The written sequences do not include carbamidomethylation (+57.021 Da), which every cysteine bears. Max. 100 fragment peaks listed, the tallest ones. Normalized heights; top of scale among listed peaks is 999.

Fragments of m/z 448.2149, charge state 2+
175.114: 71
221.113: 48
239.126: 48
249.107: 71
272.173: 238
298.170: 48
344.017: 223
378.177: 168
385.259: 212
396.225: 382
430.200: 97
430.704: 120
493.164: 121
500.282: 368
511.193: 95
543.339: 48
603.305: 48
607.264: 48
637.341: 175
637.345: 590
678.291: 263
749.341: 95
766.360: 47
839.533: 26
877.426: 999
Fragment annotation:
  175.114 y1
  272.173 y2
  385.259 y3
  493.164 b4-H2O
  500.282 y4
  511.193 b4
  637.341 y5
  749.341 y6-NH3
  766.360 y6
Proposed sequence: EEHDIPR (firm, 99%)
Modified residues: none
Formula: C37H58N12O14
Mass error: -4.8 ppm
Share of listed intensity explained: 31%
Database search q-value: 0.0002
Neutral mass: 894.415 Da

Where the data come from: The proteins were cleaved with trypsin.